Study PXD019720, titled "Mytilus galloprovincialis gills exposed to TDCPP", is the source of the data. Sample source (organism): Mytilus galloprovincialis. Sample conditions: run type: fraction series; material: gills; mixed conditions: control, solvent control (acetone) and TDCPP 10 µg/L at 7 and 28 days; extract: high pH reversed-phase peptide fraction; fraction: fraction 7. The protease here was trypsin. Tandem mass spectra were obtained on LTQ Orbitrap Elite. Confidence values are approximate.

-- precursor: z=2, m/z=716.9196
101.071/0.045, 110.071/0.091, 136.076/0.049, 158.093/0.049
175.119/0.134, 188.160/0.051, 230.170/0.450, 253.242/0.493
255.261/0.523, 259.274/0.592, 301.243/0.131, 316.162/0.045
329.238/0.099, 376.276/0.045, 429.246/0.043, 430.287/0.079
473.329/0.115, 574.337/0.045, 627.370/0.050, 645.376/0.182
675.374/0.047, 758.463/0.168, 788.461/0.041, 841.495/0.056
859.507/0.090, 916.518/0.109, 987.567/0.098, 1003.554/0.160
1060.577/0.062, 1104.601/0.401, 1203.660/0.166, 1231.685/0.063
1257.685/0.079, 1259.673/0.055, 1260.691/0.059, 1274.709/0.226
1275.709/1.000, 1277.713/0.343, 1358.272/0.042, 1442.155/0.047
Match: (tmt)-VTSQLTQLSAR
Reliability: 99%
Lower-ranked matches: -
Chemical formula: C58[13C]4H110N17[15N]O20; Monoisotopic mass: 1431.8248 Da; Mass error: -0.1 ppm; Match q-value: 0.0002
Interpreted peaks: 101.071 -> Q immonium, 158.093 -> y1-NH3, 175.119 -> y1, 230.170 -> whole tag, 301.243 -> a1, 316.162 -> y3-NH3, 329.238 -> b1, 429.246 -> y4-NH3, 430.287 -> b2, 574.337 -> y5, 627.370 -> b4-H2O, 645.376 -> b4, 675.374 -> y6, 758.463 -> b5, 788.461 -> y7, 841.495 -> b6-H2O, 859.507 -> b6, 916.518 -> y8, 987.567 -> b7, 1003.554 -> y9, 1104.601 -> y10